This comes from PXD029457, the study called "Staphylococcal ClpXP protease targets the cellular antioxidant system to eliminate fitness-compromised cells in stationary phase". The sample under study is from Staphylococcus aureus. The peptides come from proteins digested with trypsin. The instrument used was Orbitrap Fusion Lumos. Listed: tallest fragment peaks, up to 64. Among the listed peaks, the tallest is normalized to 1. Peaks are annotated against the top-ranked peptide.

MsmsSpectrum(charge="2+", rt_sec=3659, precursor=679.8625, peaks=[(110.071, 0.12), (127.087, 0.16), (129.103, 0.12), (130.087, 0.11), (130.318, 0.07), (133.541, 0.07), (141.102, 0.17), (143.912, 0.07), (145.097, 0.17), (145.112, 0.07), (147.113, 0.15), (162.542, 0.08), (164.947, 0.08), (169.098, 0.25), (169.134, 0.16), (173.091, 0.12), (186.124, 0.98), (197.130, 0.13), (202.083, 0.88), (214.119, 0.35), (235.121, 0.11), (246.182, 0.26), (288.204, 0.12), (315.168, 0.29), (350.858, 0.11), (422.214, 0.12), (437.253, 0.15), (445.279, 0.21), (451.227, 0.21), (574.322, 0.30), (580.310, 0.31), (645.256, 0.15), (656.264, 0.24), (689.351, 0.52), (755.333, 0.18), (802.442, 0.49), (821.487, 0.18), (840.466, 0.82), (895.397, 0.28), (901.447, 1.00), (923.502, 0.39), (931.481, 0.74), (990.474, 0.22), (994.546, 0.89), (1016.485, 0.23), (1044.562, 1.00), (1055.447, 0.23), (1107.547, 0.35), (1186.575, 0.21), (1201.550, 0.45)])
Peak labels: 1044.562 y9 | 202.083 b2 | 931.481 y8 | 689.351 y6 | 802.442 y7 | 574.322 y5 | 315.168 b3 | 445.279 y4 | 147.113 y1 | 129.103 y1-18 | 130.087 y1-17
Best hit: SNILELN(deam)EQGIK (very high)
Formula: C58H99N15O22 | Monoisotopic mass: 1357.7089 Da | Share of listed intensity explained: 32% | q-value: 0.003 | From protein: Fructose-bisphosphate aldolase class 1 (fda, P67472) | Protein positions: 141-152 | Protein's organism: Staphylococcus aureus | Observed mass: 1357.710 Da